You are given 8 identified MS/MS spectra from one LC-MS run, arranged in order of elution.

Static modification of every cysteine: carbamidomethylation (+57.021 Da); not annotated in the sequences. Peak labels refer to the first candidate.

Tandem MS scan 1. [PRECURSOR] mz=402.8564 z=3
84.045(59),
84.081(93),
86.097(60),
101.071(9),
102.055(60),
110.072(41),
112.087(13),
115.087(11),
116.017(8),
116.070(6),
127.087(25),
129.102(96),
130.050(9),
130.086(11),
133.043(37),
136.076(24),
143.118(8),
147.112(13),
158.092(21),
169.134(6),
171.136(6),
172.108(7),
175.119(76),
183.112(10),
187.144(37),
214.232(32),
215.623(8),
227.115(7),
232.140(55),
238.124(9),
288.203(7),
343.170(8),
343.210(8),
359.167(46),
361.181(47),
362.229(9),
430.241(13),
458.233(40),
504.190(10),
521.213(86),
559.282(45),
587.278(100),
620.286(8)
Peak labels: Imm-E-H2O 84.045; Imm-E 102.055; Imm-R-NH3 112.087; Imm-C(cam) 133.043; y1-NH3 158.092; y1 175.119; b2-NH3 227.115; y2 232.140; y3-H2O 343.170; b3 359.167; y3 361.181; a4 430.241; b4 458.233; y4-NH3 504.190; y4 521.213; a5 559.282; b5 587.278; y5 620.286
Candidate: SRDVEVCEGR (confidence 99%)
Calculated monoisotopic mass: 1205.5459 Da
Matched intensity: 57%
Taxon: Dreissena polymorpha
Order taken from the database: S1-D3

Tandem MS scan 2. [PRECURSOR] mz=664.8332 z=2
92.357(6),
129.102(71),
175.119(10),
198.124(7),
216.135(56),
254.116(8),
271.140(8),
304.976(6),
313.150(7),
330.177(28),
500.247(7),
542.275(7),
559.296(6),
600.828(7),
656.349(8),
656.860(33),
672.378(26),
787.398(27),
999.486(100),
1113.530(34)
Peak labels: y1 175.119; b2-H2O 198.124; b2 216.135; int QAA 271.140; b3-NH3 313.150; b3 330.177; y9^2+ 500.247; y5-NH3 542.275; y5 559.296; y6 672.378; y7 787.398; y9 999.486; y10 1113.530
Candidate: SKNPDDLQAANR (confidence 99%)
Calculated monoisotopic mass: 1327.6480 Da
Matched intensity: 70%
Taxon: Dreissena polymorpha
Order taken from the database: S1-K2, P4-D5, Q8-N11

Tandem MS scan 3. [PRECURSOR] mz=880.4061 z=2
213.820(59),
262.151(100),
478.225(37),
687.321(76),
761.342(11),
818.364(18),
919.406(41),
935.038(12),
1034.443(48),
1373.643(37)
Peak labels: y2 262.151; y4 478.225; y13^2+ 687.321; y7 761.342; y8 818.364; y9 919.406; y10 1034.443; y13 1373.643
Candidate: LTGDPNKDTGPADTDSR (confidence 90%)
Calculated monoisotopic mass: 1758.8020 Da
Matched intensity: 84%
Taxon: Dreissena polymorpha
Order taken from the database: L1-D4, P5-K7, P11-D13, T14-D15, S16-R17

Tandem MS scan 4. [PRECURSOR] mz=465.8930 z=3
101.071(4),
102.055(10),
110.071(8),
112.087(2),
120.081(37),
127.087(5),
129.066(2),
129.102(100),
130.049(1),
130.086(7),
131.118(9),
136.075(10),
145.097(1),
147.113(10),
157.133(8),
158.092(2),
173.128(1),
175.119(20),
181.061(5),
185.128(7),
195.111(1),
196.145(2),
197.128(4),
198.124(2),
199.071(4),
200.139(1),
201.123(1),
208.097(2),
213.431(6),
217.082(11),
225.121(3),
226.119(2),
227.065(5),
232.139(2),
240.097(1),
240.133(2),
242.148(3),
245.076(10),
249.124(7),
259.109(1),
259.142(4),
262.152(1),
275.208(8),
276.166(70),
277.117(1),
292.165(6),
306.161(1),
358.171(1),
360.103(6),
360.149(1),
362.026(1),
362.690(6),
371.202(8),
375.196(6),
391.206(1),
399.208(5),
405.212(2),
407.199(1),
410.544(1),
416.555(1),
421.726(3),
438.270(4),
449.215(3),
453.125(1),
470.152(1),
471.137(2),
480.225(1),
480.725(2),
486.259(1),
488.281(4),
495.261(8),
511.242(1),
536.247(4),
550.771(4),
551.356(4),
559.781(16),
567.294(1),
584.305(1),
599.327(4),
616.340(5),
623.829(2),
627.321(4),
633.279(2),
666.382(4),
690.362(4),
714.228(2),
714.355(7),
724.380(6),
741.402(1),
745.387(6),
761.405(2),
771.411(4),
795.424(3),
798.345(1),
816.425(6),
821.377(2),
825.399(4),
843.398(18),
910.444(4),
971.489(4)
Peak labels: Imm-Q 101.071; Imm-E 102.055; y1-H2O 129.102; y1-NH3 130.086; Imm-Y 136.075; y1 147.113; b2-NH3 225.121; b2 242.148; y2 275.208; y3 438.270; y8-H2O^2+ 511.242; y4 551.356; y10-NH3^2+ 633.279; y5 666.382; y6 795.424; y7 910.444
Candidate: LQDEDEDLYKK (confidence 90%)
Calculated monoisotopic mass: 1394.6565 Da
Matched intensity: 29%
Taxon: Dreissena polymorpha
Order taken from the database: L1-Q2, D3-E4

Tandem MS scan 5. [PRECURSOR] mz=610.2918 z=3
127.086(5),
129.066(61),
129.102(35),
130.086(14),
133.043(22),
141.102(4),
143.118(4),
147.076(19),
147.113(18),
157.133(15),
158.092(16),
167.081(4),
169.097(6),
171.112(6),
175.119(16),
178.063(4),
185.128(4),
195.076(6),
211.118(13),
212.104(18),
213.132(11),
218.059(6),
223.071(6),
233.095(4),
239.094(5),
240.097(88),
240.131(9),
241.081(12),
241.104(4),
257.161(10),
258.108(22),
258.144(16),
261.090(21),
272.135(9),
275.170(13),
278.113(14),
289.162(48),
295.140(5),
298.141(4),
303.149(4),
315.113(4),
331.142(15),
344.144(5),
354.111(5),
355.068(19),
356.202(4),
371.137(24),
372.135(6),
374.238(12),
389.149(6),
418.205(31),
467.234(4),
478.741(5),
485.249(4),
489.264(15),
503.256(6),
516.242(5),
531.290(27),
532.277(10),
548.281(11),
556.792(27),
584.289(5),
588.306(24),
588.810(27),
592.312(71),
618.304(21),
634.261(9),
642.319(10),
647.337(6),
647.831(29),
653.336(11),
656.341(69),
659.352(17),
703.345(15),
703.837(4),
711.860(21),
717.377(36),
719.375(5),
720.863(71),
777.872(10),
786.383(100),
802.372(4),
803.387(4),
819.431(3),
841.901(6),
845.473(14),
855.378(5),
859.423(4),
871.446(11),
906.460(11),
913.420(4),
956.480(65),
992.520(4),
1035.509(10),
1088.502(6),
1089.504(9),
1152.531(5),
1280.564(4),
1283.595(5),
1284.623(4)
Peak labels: int PA-CO 141.102; y1-NH3 158.092; int PA 169.097; y1 175.119; int ME-CO 233.095; b2-H2O 240.097; b2-NH3 241.081; b2 258.108; int ME 261.090; y3-NH3 272.135; y3 289.162; int PAE 298.141; int QAR 356.202; b3-H2O 371.137; b3 389.149; y4 418.205; y9^2+ 478.741; int EQAR 485.249; y5 531.290; y10-NH3^2+ 548.281; y10^2+ 556.792; y11^2+ 592.312; y6-NH3 642.319; y12-H2O^2+ 647.337; y12-NH3^2+ 647.831; y12^2+ 656.341; y6 659.352; y13-H2O^2+ 711.860; y13^2+ 720.863; y14-NH3^2+ 777.872; y14^2+ 786.383; y15-NH3^2+ 841.901; b7-H2O 855.378; y8 859.423; y9 956.480; b11-H2O 1280.564
Candidate: EQMEQARPAEQLEGGR (confidence 99%)
Calculated monoisotopic mass: 1827.8534 Da
Matched intensity: 55%
Order taken from the database: E1-Q2, A9-E10

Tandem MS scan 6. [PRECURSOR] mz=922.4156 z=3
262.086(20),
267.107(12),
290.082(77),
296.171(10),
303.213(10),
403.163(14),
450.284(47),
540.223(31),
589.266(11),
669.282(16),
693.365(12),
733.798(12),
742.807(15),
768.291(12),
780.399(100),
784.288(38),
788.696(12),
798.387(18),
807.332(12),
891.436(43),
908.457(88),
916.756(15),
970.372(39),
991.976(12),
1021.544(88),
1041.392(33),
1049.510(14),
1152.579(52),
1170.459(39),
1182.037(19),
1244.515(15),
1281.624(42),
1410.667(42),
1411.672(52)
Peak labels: a2 262.086; int HE 267.107; b2 290.082; y2 303.213; b3 403.163; y3 450.284; b4 540.223; b11-H2O^2+ 669.282; y5 693.365; b12-H2O^2+ 733.798; b12^2+ 742.807; y6 780.399; b6 784.288; y13^2+ 798.387; b13^2+ 807.332; y7-NH3 891.436; y7 908.457; b7 970.372; y8 1021.544; y9 1152.579; b9 1170.459; y19^2+ 1182.037; y10 1281.624; y11 1410.667; y11 13C 1411.672
Candidate: CEIHEDWAEGKEEMLQSQDFKR (confidence 99%)
Calculated monoisotopic mass: 2764.2221 Da
Matched intensity: 88%
Taxon: Dreissena polymorpha
Order taken from the database: C1-E2, E5-D6, A8-E9, G10-K11, Q18-D19, K21-R22

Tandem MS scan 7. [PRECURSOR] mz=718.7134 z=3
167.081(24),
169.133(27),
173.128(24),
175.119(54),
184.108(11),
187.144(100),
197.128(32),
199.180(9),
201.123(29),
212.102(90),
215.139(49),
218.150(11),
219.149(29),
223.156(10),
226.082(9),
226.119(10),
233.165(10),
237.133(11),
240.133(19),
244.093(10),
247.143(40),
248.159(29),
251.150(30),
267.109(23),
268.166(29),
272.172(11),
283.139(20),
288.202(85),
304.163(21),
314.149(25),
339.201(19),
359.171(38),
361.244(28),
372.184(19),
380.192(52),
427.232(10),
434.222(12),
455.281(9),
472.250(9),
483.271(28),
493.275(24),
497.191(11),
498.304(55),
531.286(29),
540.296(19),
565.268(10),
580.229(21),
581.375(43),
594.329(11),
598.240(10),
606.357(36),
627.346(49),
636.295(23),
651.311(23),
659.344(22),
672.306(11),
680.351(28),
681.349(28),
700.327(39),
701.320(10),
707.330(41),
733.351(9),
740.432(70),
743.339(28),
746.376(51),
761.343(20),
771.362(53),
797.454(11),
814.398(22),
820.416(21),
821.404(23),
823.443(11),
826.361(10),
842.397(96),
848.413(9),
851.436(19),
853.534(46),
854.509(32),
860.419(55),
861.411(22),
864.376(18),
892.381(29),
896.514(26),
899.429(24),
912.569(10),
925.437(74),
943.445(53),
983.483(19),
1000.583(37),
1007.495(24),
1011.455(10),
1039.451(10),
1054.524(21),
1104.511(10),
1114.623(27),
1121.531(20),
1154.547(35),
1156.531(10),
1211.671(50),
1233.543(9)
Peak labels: a2 219.149; b2 247.143; y2 248.159; int PNF 359.171; y3 361.244; int LEH 380.192; b4 483.271; int LLEH 493.275; y4 498.304; b5 540.296; y5 627.346; b12^2+ 651.311; b6 700.327; y6 740.432; b7 771.362; a8 814.398; b8 842.397; b9-H2O 925.437; b9 943.445; y8 1000.583; y9 1114.623; b11 1154.547; y10 1211.671
Candidate: VFVHGCAATPNFLLEHLTK (confidence 99%)
Calculated monoisotopic mass: 2153.1092 Da
Matched intensity: 35%
Taxon: Dreissena polymorpha
Order taken from the database: V1-F2, V3-H4, T18-K19
Probably mixed in: TLEAAM[Oxidation]CLENFNSQNIER (3+, m/z 719.33): y1 175.119; b2 215.139; y2 304.163; y4 531.286; y5 659.344; y6 746.376; y7 860.419; y8 1007.495; y9 1121.531

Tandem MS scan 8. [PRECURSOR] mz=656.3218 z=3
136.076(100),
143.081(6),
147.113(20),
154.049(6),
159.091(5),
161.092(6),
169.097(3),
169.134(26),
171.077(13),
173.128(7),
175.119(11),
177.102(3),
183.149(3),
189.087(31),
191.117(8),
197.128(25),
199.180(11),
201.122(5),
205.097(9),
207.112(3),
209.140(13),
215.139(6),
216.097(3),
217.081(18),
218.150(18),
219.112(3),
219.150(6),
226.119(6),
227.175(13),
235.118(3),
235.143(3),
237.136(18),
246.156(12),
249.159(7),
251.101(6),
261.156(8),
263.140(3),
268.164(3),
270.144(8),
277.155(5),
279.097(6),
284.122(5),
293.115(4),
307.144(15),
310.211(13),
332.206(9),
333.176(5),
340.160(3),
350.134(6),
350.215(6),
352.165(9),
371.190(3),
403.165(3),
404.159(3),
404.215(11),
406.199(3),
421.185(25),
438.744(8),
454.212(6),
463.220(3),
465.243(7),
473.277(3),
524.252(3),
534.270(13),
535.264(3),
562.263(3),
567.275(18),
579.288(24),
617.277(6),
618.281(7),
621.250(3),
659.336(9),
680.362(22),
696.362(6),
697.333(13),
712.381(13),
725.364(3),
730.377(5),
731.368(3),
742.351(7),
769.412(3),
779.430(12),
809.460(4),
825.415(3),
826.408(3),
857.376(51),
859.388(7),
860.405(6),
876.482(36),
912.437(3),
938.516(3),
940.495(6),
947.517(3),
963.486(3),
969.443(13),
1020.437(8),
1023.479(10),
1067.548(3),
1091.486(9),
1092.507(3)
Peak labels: Imm-Y 136.076; y1 147.113; int AP 169.097; int PV-CO 169.134; int PV 197.128; y2-NH3 201.122; a2 209.140; y2 218.150; b2 237.136; int LY-CO 249.159; int YD-CO 251.101; int APV 268.164; int LY 277.155; int YD 279.097; int PVL 310.211; b3-H2O 332.206; y3 333.176; int DYA 350.134; b3 350.215; y4 404.215; y8^2+ 438.744; int LYAD 463.220; b4 465.243; int PVLY 473.277; b5-NH3 562.263; y5 567.275; b5 579.288; int PVLYAD 659.336; y6 680.362; b6 742.351; y7 779.430; b7 857.376; y8 876.482; y9 947.517; b8 1020.437; b9 1091.486
Candidate: HVLDNYDYAPVLYADAK (confidence 99%)
Calculated monoisotopic mass: 1965.9472 Da
Matched intensity: 55%
Taxon: Dreissena polymorpha
Order taken from the database: H1-V2

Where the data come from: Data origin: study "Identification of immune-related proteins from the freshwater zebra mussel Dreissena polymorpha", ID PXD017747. Organism: Dreissena polymorpha. The study looks for immune proteins of the zebra mussel Dreissena polymorpha by exposing pooled hemolymph ex vivo for 4 h to the protozoan Cryptosporidium parvum or to RNA poly I:C (a virus mimic), against unexposed controls. Hemocytes and plasma were analysed separately by label-free shotgun proteomics, with five replicates per condition and compartment. Digestion was done with trypsin. The mass spectrometer was Q Exactive HF.